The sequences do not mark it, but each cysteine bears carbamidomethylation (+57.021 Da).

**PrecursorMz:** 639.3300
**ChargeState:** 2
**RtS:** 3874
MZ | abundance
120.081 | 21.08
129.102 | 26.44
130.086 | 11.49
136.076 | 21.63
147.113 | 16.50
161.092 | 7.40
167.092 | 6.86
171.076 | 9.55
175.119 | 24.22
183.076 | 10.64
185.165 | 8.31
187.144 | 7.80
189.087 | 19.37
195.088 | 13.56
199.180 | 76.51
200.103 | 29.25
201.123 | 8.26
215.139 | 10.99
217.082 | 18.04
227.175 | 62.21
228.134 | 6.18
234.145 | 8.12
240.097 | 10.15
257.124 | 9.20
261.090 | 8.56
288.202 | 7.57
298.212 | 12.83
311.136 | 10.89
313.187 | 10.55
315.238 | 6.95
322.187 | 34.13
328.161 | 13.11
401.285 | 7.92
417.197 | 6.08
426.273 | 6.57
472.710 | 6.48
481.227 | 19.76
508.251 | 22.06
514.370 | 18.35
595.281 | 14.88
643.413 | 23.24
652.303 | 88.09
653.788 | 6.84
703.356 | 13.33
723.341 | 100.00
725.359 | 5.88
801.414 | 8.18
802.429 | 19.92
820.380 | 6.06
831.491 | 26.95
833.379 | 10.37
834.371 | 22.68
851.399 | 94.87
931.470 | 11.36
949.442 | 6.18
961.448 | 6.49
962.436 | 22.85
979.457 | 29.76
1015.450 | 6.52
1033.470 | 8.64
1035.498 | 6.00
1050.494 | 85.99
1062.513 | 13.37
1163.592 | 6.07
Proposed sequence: LLAQQAGSGEFR isolated at M+1 (0.90)
Modifications: none
Formula: C55H89N17O18
Matched intensity: 64%
Source protein: Coiled-coil domain-containing protein 85C (CCDC85C, A6NKD9)
Residues: 286-297
Residues whose order the peaks leave open: G9-E10
Matched peaks: y7 (723.341), y8 (851.399), y6 (652.303), y10 (1050.494), a2 (199.180), b2 (227.175), y2 (322.187), y9 (979.457), AQ internal (200.103), y1 (175.119), y9-NH3 (962.436), y8-NH3 (834.371), y4 (508.251), Imm-F (120.081), y9-H2O 2+ (481.227), y5 (595.281), AQQ internal (328.161), b3 (298.212), LAQ internal (313.187), QQ internal (257.124), y10-NH3 (1033.470), b4 (426.273), y9-H2O (961.448), y8-H2O 2+ (417.197)

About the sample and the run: Sample: Homo sapiens. Conditions of this sample: run type: fraction series; strain: HEK293; material: cells; dose: 250 µg peptide; fraction: 04. Protease: trypsin. MS/MS fragmentation: HCD.